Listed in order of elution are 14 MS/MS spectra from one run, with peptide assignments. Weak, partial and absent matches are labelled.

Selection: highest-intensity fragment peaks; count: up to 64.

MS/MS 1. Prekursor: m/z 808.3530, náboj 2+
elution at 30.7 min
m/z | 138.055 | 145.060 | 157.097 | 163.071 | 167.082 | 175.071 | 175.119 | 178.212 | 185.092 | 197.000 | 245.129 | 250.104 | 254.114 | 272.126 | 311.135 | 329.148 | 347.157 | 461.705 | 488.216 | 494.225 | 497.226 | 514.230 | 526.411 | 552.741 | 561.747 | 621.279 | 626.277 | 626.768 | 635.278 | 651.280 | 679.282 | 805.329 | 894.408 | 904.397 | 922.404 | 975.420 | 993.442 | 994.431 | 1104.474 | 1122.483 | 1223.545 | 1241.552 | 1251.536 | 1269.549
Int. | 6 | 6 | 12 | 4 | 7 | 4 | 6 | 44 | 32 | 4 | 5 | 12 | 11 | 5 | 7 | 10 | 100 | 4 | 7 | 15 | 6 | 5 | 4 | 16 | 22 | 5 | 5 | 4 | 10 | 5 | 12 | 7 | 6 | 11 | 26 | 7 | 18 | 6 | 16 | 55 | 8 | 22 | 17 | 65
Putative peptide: ETSSHHSGVAEFPSSG
Certainty: probable
Peak assignments: y4 347.157, b12 1269.549, b11 1122.483, PS internal 185.092, b9 922.404, a12 1241.552, b11^2 561.747, b10 993.442, b12-H2O 1251.536, b11-H2O 1104.474, b11-H2O^2 552.741, y5 494.225, b6 679.282, y3 250.104, GV internal 157.097, b9-H2O 904.397, PSS-H2O internal 254.114, b12^2 635.278, y4-H2O 329.148, b10-H2O^2 488.216, PS-H2O internal 167.082, b8-H2O 805.329, b10^2 497.226, y2-H2O 145.060, a9 894.408, FP internal 245.129, b12-H2O^2 626.277, PSS internal 272.126, b9^2 461.705, y2 163.071, SS internal 175.071

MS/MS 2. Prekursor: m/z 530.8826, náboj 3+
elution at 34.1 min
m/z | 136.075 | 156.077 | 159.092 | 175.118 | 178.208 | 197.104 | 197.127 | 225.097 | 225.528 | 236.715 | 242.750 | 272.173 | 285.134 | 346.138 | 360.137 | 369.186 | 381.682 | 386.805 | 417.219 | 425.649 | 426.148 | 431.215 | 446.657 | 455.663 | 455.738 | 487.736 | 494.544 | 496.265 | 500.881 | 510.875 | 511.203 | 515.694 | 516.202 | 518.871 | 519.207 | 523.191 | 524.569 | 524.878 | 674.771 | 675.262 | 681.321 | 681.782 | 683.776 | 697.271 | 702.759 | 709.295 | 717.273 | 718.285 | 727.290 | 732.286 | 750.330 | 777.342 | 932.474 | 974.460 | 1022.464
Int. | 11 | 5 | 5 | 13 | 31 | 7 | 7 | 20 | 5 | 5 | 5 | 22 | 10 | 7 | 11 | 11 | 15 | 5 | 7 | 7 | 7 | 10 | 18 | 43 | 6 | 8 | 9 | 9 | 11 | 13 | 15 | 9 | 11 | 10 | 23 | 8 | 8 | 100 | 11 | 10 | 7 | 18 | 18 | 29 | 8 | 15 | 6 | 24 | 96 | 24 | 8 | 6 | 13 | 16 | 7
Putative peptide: HSEVVEYYC(cam)NPR with a calcium ion in place of two protons (+37.947 Da); the site is not settled
Certainty: probable
Peak assignments: prec-H2O^3 524.878, y11^2 727.290, y11-H2O^2 718.285, y2 272.173, b2 225.097, y10^2 683.776, y5 709.295, y1 175.118, y10-H2O^2 674.771, imm Y 136.075, y3-NH3 369.186, b6^2 360.137, y10-NH3^2 675.262, b8^2 523.191, a2 197.104

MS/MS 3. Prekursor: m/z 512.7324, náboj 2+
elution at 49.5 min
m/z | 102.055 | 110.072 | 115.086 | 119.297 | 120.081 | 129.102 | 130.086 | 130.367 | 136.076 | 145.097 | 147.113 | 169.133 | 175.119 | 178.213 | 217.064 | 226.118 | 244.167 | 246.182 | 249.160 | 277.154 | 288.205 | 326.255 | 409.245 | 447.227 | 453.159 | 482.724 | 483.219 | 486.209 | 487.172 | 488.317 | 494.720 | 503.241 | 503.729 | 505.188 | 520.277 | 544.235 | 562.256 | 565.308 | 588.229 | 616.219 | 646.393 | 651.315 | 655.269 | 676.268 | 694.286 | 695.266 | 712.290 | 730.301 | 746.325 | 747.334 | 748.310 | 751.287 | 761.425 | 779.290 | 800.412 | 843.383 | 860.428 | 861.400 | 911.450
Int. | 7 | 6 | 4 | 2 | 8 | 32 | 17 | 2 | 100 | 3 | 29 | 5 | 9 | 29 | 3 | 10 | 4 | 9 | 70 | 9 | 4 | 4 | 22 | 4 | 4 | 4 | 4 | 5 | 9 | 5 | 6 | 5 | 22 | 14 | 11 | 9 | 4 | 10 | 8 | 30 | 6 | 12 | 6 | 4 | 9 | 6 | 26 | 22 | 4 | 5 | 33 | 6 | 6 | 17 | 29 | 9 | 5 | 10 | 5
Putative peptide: YLGEEYVK + an aluminium ion in place of three protons (+23.958 Da) (site open)
Certainty: probable
Peak assignments: imm Y 136.076, a2 249.160, y6 748.310, y1-H2O 129.102, b5 616.219, y1 147.113, y3 409.245, prec-H2O^2 503.729, y6-H2O 730.301, b6 779.290, y1-NH3 130.086, y7 861.400, y4-H2O 544.235, b2 277.154, y2 246.182, y7-H2O 843.383, a5 588.229, imm E 102.055, a6 751.287, LGEE(al) internal 453.159, y4 562.256

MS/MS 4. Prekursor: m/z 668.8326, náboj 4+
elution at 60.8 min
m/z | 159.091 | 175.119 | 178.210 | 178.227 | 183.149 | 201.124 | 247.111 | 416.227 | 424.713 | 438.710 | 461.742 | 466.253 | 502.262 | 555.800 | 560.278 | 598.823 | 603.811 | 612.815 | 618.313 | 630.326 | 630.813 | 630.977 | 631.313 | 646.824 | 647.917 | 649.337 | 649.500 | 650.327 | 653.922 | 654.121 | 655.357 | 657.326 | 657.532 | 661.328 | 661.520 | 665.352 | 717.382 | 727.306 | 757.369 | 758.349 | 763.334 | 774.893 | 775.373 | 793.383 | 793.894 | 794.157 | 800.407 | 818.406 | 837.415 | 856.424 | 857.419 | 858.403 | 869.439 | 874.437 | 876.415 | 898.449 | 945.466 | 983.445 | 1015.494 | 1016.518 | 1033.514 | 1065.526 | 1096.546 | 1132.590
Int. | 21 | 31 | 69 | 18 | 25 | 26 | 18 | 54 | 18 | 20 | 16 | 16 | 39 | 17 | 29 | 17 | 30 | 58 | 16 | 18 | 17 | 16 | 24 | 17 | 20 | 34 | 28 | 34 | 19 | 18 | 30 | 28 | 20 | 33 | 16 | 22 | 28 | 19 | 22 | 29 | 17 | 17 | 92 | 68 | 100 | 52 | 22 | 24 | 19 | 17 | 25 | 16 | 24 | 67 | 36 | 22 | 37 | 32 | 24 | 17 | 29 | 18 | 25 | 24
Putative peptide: YGGPNHHLPLPDNWKSQVEPETR with an M+1 precursor
Certainty: probable
Peak assignments: y13^2 793.383, y4 502.262, y8 945.466, b8 876.415, y1 175.119, y5 631.313, y15^2 898.449, imm W 159.091, b8^2 438.710, y10^2 630.326, b7 763.334, b8-H2O 858.403

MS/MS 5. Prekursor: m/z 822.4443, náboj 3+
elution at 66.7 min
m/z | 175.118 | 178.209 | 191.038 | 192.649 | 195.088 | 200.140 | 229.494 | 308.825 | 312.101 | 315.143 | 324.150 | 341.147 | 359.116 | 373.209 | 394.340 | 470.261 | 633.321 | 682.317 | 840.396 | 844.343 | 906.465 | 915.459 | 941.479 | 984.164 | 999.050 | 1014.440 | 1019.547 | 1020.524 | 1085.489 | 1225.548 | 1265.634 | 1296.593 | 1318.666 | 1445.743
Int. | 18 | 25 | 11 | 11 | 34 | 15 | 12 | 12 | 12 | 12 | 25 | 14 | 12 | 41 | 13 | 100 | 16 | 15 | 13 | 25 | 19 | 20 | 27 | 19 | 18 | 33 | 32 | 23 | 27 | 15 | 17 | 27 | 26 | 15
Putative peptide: HGHQSVFLIKGDKVWVYPPEK with an M+1 precursor
Certainty: probable
Peak assignments: y4 470.261, y3 373.209, b2 195.088, b9 1019.547, b8 906.465, y5 633.321, b6-NH3^2 315.143

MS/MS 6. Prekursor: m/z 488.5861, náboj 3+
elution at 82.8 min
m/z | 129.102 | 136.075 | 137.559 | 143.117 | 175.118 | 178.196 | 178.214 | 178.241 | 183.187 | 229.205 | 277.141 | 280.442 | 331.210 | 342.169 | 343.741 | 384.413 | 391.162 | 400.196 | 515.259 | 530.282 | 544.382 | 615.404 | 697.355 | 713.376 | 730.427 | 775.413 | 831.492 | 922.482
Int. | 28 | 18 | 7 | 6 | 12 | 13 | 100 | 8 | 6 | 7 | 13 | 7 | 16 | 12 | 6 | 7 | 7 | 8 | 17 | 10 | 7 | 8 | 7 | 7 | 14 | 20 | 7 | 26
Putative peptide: AAVYHFFISD(-h2o)GVR
Certainty: possible
Next best: AAVYHFFIS(-h2o)DGVR (possible)
Peak assignments for the first candidate: y8 922.482, y7 775.413, imm Y 136.075, y5 515.259, y3 331.210, y1 175.118

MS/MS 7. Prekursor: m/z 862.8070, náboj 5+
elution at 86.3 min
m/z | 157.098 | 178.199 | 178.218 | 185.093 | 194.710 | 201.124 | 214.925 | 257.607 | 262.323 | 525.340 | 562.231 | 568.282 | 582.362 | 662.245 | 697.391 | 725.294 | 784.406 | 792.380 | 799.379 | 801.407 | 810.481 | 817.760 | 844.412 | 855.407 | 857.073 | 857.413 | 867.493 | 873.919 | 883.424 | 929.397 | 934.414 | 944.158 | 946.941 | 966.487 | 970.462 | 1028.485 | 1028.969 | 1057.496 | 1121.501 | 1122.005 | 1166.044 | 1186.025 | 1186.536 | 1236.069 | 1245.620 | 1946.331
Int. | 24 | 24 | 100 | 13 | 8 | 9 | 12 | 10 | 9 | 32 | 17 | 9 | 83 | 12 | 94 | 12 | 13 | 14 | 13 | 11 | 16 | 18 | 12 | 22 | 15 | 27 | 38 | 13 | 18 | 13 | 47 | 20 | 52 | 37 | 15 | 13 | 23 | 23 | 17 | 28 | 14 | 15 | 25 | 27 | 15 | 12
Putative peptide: SPPEISHGVVAHTSDSYQYGEEVTYKC(cam)SEGFGIDGPPIAK with an M+1 precursor
Certainty: probable
Peak assignments: y7 697.391, y6 582.362, b18^2 946.941, y9 867.493, y5 525.340, b21^2 iso1 1122.005, b22^2 iso1 1186.536, a2 157.098, b21^2 1121.501, y8 810.481, b22^2 1186.025, b16-H2O^2 792.380, b19^2 1028.485, b2 185.093, b17-H2O^2 873.919, y2-NH3 201.124

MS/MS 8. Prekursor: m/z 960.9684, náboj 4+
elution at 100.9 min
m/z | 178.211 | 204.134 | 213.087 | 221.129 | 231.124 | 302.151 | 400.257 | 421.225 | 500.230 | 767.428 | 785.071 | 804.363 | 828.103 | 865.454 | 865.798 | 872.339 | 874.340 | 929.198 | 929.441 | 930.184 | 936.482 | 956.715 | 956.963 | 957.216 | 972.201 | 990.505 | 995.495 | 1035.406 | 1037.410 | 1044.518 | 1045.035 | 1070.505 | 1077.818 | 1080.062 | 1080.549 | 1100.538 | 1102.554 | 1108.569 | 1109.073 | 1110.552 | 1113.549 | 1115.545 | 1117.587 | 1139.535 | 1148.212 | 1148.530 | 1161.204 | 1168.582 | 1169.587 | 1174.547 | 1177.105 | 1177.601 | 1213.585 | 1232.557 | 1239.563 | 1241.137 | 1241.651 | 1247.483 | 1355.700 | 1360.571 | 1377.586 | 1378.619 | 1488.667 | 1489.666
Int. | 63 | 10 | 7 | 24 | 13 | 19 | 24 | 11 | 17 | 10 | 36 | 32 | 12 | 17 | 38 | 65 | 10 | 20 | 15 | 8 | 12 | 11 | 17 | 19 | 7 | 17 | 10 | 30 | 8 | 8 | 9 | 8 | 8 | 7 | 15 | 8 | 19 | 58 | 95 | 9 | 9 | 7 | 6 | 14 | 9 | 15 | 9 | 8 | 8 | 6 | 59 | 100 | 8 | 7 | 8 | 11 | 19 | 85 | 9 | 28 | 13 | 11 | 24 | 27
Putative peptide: C(pyrocam)SLRPC(cam)DYPDIKHGGLYYESMRRPYFPVPVGK
Certainty: unlikely
Peak assignments: y20^2 iso1 1177.601, y19^2 iso1 1109.073, b10 1247.483, b7 872.339, y20^2 1177.105, y19^2 1108.569, y20^3 785.071, b13-H2O^2 804.363, b8 1035.406, b11 1360.571, b12 iso1 1489.666, y4 400.257, b12 1488.667, prec-NH3^4 iso2 957.216, prec-NH3^4 iso1 956.963, y22^3 865.454, y25^3 990.505, b4 500.230, prec-NH3^4 956.715, y21^2 1241.137, y13^2 767.428, y2 204.134, y20-NH3^2 1168.582, y18^2 1080.062, PD internal 213.087

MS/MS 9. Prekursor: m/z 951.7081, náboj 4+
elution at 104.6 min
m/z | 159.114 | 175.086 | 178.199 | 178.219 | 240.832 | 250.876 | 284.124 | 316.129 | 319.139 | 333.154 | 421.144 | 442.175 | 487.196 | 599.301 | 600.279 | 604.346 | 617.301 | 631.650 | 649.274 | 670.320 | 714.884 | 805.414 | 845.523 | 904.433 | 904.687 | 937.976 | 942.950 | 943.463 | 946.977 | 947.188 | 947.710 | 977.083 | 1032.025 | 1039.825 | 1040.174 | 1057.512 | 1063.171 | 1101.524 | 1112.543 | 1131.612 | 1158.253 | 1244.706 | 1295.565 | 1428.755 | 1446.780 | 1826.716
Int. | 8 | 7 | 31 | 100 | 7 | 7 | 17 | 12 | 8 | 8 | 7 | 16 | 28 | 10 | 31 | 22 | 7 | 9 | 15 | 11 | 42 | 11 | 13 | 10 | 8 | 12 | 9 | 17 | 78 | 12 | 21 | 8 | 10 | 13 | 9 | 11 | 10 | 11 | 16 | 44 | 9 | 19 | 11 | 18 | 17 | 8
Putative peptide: QGFGNIATNTDGKNYC(cam)GLPGEYW(ox)LGNDKISQLTR
Certainty: unlikely
Peak assignments: y16^2 946.977, y10 1131.612, y12-H2O^2 714.884, b6-NH3 600.279, b5-NH3 487.196, y5 604.346, y11 1244.706, y12-H2O 1428.755, PGE internal 284.124, y12 1446.780, y7 845.523, b3-NH3 316.129, prec-H2O^4 947.188, y16-H2O^2 937.976, b7-H2O 670.320, y13^2 805.414, y15^3 599.301, y18^2 1032.025, y28^3 1063.171, y16^3 631.650, b3 333.154, FGN internal 319.139, b6 617.301

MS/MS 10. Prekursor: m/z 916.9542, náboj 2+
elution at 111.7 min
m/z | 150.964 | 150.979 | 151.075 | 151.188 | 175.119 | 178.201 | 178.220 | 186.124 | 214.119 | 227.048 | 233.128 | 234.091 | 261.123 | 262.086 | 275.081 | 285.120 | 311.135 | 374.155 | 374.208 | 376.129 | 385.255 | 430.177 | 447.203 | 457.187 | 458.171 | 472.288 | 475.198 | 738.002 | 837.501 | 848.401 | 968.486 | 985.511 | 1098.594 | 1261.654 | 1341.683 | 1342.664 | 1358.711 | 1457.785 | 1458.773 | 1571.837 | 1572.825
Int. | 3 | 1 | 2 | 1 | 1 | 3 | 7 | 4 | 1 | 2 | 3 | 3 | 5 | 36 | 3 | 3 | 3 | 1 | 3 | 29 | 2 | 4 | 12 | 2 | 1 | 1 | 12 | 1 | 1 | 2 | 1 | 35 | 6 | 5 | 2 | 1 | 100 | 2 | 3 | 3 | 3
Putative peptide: TC(cam)NVPYIPN(-nh3)GVYSPLR
Certainty: likely
Peak assignments: y12 1358.711, b2 262.086, y9 985.511, b3 376.129, b4 475.198, a4 447.203, y10 1098.594, PY internal 261.123, y11 1261.654, NV-CO internal 186.124, y14 1571.837, C(cam)N internal 275.081, PY-CO internal 233.128, PYI internal 374.208, a2 234.091, y13 1457.785, b7 848.401, y3 385.255, y12-NH3 1341.683, b4-H2O 457.187, b4-NH3 458.171, y1 175.119, y9-NH3 968.486, NV internal 214.119, y4 472.288

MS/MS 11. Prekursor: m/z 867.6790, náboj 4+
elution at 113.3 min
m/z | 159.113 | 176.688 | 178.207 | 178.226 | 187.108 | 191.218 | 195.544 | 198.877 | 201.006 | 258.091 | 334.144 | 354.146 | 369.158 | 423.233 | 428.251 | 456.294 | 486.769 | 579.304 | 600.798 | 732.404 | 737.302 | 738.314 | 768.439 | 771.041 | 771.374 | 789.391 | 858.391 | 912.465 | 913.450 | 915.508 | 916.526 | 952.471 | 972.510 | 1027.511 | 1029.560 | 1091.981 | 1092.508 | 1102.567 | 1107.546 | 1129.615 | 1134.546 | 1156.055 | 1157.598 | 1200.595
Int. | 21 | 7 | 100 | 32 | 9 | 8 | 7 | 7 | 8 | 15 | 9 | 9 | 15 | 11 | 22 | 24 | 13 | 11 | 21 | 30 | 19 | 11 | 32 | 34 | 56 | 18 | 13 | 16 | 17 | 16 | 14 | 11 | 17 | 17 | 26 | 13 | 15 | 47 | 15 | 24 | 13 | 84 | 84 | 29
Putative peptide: SVLRPSQFGGQPC(cam)TEPLVVFQPC(cam)IPSKLC(cam)K, carrying a calcium ion in place of two protons (+37.947 Da) at an undetermined site
Certainty: possible
Peak assignments: b11 1157.598, y19^2 1156.055, y19^3 iso1 771.374, y9 1102.567, y19^3 771.041, b7 768.439, y6 732.404, b10 1029.560, b4 456.294, a11 1129.615, a2 159.113, y17^2 1027.511, b8 915.508, PC(cam) internal 258.091, y18^2 1107.546, b9^2 486.769, b11^2 579.304, b2 187.108

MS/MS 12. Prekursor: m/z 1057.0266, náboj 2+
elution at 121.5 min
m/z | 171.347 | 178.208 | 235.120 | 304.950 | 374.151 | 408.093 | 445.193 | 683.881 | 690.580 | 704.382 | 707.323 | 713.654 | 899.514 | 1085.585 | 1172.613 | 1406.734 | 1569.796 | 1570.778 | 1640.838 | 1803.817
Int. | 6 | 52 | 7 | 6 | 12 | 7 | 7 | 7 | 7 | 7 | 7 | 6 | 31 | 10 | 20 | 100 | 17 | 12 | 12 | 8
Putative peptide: VGGC(cam)VAYPHSWPWQISLR
Certainty: probable
Peak assignments: y11 1406.734, y7 899.514, y9 1172.613, y12 1569.796, y13 1640.838, b4 374.151, y8 1085.585, b7 707.323, PH internal 235.120

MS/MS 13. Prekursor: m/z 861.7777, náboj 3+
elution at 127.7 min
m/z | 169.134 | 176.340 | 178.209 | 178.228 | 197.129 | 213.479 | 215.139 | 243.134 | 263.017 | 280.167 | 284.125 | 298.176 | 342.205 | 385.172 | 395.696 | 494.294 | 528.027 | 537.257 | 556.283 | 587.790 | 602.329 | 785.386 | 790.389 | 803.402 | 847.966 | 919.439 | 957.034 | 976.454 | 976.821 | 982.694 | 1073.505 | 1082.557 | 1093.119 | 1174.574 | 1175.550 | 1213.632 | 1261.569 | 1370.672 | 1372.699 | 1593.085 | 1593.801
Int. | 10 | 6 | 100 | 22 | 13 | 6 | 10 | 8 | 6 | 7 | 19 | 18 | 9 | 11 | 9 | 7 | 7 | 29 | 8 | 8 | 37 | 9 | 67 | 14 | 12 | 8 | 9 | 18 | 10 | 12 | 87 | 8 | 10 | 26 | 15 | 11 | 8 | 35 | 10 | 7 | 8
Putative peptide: unassigned

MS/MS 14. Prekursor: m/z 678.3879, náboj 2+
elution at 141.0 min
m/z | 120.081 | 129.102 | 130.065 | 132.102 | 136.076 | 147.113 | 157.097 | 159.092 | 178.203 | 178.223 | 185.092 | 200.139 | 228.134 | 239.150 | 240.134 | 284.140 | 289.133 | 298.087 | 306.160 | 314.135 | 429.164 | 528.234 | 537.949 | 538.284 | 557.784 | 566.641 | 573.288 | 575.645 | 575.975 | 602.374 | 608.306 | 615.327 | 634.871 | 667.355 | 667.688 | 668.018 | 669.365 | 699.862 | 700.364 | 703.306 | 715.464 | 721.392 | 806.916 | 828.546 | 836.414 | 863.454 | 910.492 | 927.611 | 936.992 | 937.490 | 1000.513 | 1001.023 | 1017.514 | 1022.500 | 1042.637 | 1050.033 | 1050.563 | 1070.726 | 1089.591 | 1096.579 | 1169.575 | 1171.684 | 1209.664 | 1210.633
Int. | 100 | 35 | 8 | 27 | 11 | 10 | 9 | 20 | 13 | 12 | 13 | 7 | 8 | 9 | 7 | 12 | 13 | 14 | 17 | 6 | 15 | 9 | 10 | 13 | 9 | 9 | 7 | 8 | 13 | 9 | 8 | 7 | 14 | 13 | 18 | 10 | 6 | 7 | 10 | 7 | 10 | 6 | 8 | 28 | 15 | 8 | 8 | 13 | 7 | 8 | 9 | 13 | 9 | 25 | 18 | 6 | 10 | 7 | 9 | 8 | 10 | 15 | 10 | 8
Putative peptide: SPEDVLIRWLK
Certainty: confident
Peak assignments: y1-H2O 129.102, y6 828.546, imm W 159.092, y8 1042.637, y9 1171.684, b4 429.164, y10^2 634.871, b2 185.092, y7 927.611, b10 1209.664, y1 147.113, y5 715.464, a2 157.097, b5 528.234, y4 602.374, b8 910.492, b9 1096.579, b3 314.135

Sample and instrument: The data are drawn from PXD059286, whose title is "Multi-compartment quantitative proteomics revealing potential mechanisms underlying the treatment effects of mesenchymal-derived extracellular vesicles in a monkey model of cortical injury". Species: Macaca mulatta. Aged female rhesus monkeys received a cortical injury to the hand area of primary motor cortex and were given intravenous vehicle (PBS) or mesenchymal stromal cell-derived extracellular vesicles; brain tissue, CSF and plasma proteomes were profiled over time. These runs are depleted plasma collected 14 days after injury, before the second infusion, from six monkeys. Experimental condition: material: depleted plasma; health: cortical injury of primary motor cortex; time: 14 days after injury (before second infusion). Protease: trypsin. The measurements used Orbitrap Fusion Lumos as the mass spectrometer and HCD for fragmentation.